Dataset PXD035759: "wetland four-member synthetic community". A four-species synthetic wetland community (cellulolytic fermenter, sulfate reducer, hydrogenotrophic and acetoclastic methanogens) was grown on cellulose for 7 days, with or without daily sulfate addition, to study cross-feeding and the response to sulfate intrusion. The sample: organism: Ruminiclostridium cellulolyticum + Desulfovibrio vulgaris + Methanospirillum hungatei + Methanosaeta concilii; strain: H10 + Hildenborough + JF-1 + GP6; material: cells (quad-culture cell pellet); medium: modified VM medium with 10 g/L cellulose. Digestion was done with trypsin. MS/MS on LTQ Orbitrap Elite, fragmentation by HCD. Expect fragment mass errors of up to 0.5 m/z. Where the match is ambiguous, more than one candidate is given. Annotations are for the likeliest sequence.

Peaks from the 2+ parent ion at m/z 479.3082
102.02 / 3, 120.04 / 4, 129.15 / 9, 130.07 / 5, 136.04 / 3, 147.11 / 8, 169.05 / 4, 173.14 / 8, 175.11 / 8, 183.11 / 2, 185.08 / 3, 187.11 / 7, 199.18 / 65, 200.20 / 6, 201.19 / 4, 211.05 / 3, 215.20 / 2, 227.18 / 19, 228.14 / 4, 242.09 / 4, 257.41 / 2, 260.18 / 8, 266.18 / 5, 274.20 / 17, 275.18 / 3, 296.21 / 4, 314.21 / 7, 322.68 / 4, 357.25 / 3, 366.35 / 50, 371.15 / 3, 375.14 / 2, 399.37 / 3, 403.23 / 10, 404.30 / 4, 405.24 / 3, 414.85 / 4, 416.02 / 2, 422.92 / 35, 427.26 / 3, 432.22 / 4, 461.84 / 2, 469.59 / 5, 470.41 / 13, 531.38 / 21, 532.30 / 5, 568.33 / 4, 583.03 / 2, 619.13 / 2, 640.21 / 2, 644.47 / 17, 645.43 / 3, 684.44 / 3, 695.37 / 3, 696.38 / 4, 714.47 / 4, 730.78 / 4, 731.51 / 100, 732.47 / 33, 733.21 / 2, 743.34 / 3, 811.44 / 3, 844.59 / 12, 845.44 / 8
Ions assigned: y1 = 175.11 | y2 = 274.20 | y3 = 403.23 | y4 = 531.38 | y5 = 644.47 | y6 = 731.51 | y6^2+ = 366.35 | y7 = 844.59 | y7^2+ = 422.92 | b2 = 227.18 | b3 = 314.21 | b4 = 427.26 | b6 = 684.44 | y6-NH3 = 714.47 | b3-H2O = 296.21 | a2 = 199.18 | precursor-H2O^2+ = 470.41 | y3 iso1 = 404.30 | y4 iso1 = 532.30 | y5 iso1 = 645.43 | y6 iso1 = 732.47 | y7 iso1 = 845.44
Ranked matches:
- IISIKEVR [95%]
Modifications: none
Formula: C43H80N12O12
Intensity explained: 73%
Bonds covered: 7 of 7
Measured neutral mass: 956.602 Da
Residues the ladder does not order: none